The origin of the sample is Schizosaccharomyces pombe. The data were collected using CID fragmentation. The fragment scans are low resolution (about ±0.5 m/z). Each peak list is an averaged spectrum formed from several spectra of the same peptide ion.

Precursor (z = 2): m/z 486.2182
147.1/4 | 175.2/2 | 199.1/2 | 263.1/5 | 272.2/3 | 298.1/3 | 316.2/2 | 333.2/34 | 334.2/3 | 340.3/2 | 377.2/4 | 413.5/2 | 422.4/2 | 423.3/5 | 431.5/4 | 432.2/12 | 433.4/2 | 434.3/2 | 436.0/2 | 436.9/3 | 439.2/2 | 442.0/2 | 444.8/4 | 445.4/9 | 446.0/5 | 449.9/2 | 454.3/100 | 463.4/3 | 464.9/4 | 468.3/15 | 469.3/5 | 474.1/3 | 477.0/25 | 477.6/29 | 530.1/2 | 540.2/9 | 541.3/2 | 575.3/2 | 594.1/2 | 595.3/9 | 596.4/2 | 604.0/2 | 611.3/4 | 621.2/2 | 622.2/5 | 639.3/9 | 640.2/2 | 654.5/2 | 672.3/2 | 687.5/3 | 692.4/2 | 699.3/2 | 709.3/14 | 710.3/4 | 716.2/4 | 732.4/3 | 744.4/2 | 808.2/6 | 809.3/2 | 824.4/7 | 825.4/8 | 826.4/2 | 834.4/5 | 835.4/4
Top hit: M[Oxidation]DNYVWK
Confidence: 99%
Modified residues: oxidation on M1; Elemental formula: C44H62N10O13S; Calculated mass: 970.4219 Da; Bonds covered: 6 of 6; From protein: Small ribosomal subunit protein uS2A (rps001, Q9Y7L8); Location: 36-42; Taxon: Schizosaccharomyces pombe; Order not shown by the fragments: none
Ions assigned:
147.1/4 <y1> | 175.2/2 <n/a> | 199.1/2 <n/a> | 263.1/5 <b2> | 272.2/3 <n/a> | 298.1/3 <n/a> | 316.2/2 <y2-NH3> | 333.2/34 <y2> | 334.2/3 <n/a> | 340.3/2 <n/a> | 377.2/4 <b3> | 413.5/2 <n/a> | 422.4/2 <n/a> | 423.3/5 <n/a> | 431.5/4 <n/a> | 432.2/12 <y3> | 433.4/2 <y3 isotope> | 434.3/2 <n/a> | 436.0/2 <n/a> | 436.9/3 <n/a> | 439.2/2 <n/a> | 442.0/2 <n/a> | 444.8/4 <n/a> | 445.4/9 <n/a> | 446.0/5 <n/a> | 449.9/2 <n/a> | 454.3/100 <n/a> | 463.4/3 <n/a> | 464.9/4 <n/a> | 468.3/15 <n/a> | 469.3/5 <n/a> | 474.1/3 <n/a> | 477.0/25 <precursor-H2O^2> | 477.6/29 <n/a> | 530.1/2 <n/a> | 540.2/9 <b4> | 541.3/2 <b4 isotope> | 575.3/2 <n/a> | 594.1/2 <n/a> | 595.3/9 <y4> | 596.4/2 <y4 isotope> | 604.0/2 <n/a> | 611.3/4 <a5> | 621.2/2 <b5-H2O> | 622.2/5 <b5-NH3> | 639.3/9 <b5> | 640.2/2 <b5 isotope> | 654.5/2 <n/a> | 672.3/2 <n/a> | 687.5/3 <n/a> | 692.4/2 <n/a> | 699.3/2 <n/a> | 709.3/14 <y5> | 710.3/4 <y5 isotope> | 716.2/4 <n/a> | 732.4/3 <n/a> | 744.4/2 <n/a> | 808.2/6 <n/a> | 809.3/2 <n/a> | 824.4/7 <y6> | 825.4/8 <b6> | 826.4/2 <b6 isotope> | 834.4/5 <n/a> | 835.4/4 <n/a>